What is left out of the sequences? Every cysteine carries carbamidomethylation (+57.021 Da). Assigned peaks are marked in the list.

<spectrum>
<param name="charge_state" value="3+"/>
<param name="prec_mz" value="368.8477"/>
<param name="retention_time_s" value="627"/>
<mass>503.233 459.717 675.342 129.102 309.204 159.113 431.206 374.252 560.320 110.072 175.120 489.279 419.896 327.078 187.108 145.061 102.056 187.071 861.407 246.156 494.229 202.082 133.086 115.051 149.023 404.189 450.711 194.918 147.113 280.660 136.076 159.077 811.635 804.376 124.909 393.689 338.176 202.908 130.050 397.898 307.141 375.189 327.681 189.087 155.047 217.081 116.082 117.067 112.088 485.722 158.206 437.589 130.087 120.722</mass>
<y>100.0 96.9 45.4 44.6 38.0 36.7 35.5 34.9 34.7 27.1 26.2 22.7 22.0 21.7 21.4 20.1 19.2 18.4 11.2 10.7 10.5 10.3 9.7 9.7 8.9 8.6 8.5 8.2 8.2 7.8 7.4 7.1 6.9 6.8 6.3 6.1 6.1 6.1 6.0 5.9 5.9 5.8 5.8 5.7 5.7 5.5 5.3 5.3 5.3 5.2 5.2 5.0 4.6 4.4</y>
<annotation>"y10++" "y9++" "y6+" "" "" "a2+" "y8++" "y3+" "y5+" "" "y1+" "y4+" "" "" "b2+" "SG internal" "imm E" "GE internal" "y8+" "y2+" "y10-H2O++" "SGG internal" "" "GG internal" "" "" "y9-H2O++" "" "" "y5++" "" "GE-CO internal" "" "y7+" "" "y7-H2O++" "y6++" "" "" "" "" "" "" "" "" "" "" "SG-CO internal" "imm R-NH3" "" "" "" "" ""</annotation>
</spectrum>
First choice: VSGGEDADKAR [secure]
Theoretical neutral mass: 1103.5207 Da; Error: +0.5 ppm; Matched intensity: 67%; Backbone bonds with an ion: 10 of 10; Protein: Zinc finger protein 609 (ZNF609, O15014); Observed mass: 1103.521 Da; Stretches of unproven order: none

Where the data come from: Sample source (organism): Homo sapiens. The sample: strain: HEK293T; medium: DMEM with 10% fetal calf serum and 2 mM glutamine; method: Q Exactive, HCD, label-free. Digested with trypsin. The fragmentation method was HCD.